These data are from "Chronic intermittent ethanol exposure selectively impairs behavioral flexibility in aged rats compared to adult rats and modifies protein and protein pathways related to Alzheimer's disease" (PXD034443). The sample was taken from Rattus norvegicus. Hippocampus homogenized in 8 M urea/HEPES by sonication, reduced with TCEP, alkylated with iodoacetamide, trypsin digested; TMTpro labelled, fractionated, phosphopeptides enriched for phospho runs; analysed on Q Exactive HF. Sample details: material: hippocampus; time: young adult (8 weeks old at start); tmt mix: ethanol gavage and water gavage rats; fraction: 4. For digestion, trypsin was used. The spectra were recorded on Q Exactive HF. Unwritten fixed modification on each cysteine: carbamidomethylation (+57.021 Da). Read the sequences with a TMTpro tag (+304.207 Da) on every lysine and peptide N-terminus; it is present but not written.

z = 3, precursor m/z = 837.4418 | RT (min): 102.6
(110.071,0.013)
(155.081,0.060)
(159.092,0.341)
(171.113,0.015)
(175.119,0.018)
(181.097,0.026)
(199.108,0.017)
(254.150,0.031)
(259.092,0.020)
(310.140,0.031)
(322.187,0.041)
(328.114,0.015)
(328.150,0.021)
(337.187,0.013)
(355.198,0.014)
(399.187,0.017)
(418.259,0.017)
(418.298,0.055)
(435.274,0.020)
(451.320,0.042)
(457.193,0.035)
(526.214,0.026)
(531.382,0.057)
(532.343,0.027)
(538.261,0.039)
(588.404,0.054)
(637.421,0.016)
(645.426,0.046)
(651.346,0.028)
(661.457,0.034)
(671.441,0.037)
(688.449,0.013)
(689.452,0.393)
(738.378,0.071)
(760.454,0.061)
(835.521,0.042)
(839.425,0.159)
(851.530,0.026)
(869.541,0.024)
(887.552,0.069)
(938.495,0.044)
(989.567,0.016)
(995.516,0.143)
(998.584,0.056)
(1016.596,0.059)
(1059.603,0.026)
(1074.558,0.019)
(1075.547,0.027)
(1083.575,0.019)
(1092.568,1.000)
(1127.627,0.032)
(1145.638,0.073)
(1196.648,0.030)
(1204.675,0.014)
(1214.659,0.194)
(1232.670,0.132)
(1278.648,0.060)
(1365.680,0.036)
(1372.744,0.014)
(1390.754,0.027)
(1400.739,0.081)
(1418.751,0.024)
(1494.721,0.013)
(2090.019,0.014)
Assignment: LLGTPTEESWPGVTSISEFR, probability 99%
Modified residues: only the fixed ones | Formula: C107[13C]7H177N25[15N]2O36 | Monoisotopic mass: 2509.3025 Da | Precursor error: +0.4 ppm | Intensity explained: 88% | Bonds covered: 17 of 19 | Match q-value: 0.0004 | Protein's organism: Rattus norvegicus
Interpreted peaks: 1092.568 is y(10), 689.452 is b(4), 159.092 is imm(W), 1214.659 is b(9)-H2O, 839.425 is y(7), 995.516 is y(9), 1232.670 is b(9), 1400.739 is b(10)-H2O, 1145.638 is b(8), 738.378 is y(6), 887.552 is b(6), 1278.648 is y(11), 155.081 is internal-PG, 1016.596 is b(7), 531.382 is b(2), 998.584 is b(7)-H2O, 418.298 is b(1), 588.404 is b(3), 938.495 is y(8), 322.187 is y(2), 538.261 is y(4), 671.441 is b(4)-H2O, 1365.680 is y(12), 457.193 is internal-PTEE, 661.457 is a(4), 1127.627 is b(8)-H2O, 254.150 is internal-PGV, 310.140 is internal-PTE-H2O, 651.346 is y(5), 1075.547 is y(10)-NH3, 1390.754 is a(10), 181.097 is internal-TP-H2O, 1418.751 is b(10), 869.541 is b(6)-H2O, 328.150 is internal-PTE, 259.092 is internal-EE, 1074.558 is y(10)-H2O, 175.119 is y(1), 199.108 is internal-TP, 171.113 is internal-LG, 355.198 is internal-PGVT, 1204.675 is a(9), 1494.721 is y(13)